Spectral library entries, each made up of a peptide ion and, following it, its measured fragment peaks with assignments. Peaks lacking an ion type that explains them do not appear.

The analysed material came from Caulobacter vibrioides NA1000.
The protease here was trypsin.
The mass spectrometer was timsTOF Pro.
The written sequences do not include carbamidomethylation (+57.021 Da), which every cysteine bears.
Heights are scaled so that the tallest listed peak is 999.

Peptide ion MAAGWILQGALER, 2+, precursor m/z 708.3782
203.083 (42) [b2]
244.108 (65) [GW internal]
256.111 (21) [b3-H2O]
274.120 (82) [b3]
286.147 (29) [y2-H2O]
300.167 (24) [WI internal]
315.146 (50) [AGW internal]
331.142 (91) [b4]
357.192 (23) [GWI internal]
386.180 (41) [AAGW internal]
417.241 (98) [y3]
470.271 (35) [y4-H2O]
488.275 (36) [y4]
489.229 (169) [a5]
499.204 (34) [b5-H2O]
517.222 (224) [b5]
534.309 (42) [y9-H2O(2+)]
545.301 (480) [y5]
602.308 (140) [a6]
630.305 (240) [b6]
656.341 (62) [y6-NH3]
673.360 (681) [y6]
699.366 (60) [prec-H2O(2+)]
743.388 (62) [b7]
769.418 (21) [y7-NH3]
786.448 (999) [y7]
871.446 (27) [b8]
899.532 (694) [y8]
1085.611 (243) [y9]
1142.642 (85) [y10]
1213.663 (107) [y11]
Probability: 99%